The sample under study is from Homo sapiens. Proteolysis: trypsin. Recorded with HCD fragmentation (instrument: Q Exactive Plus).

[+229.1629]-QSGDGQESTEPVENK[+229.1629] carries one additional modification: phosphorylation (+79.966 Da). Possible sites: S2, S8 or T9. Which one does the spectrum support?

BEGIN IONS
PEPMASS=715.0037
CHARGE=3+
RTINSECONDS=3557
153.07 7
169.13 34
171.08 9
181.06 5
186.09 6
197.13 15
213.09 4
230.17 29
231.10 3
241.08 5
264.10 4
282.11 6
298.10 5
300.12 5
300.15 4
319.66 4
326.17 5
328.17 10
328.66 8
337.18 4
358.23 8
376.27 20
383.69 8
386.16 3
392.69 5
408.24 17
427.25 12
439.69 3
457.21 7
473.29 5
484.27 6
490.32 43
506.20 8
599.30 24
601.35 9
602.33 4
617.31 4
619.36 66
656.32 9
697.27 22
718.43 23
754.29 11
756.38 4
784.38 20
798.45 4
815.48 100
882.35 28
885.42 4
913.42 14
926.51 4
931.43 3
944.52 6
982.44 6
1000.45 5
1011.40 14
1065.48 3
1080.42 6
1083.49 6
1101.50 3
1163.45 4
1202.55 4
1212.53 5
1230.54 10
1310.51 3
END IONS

The modification is on S2: [+229.1629]-QS[+79.9663]GDGQESTEPVENK[+229.1629]. A fit to b4 at 697.27, b6 at 882.35 and b7 at 1011.40 is obtained with S2 and not with S8. S2 accounts for b4 at 697.27, b6 at 882.35 and b7 at 1011.40, which T9 cannot do.

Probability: 0.99
Fragment assignments: 815.48: y5, 619.36: y3, 490.32: y2, 169.13: internal PV-CO, 230.17: tag ion, 882.35: b6, 599.30: b4-H3PO4, 718.43: y4, 697.27: b4, 376.27: y1, 784.38: b6-H3PO4, 408.24: y5²⁺, 197.13: internal PV, 913.42: b7-H3PO4, 1011.40: b7, 427.25: b2-H3PO4, 754.29: b5, 1230.54: b10-H3PO4, 601.35: y3-H2O, 656.32: b5-H3PO4, 358.23: b1, 186.09: internal GQ, 1080.42: b8-H2O, 484.27: b3-H3PO4, 944.52: y6, 326.17: internal EPV, 473.29: y2-NH3, 1000.45: b8-H3PO4, 926.51: y6-H2O, 602.33: y3-NH3, 798.45: y5-NH3, 213.09: internal TE-H2O, 1101.50: b9-H3PO4, 1310.51: b10-H2O, 231.10: internal TE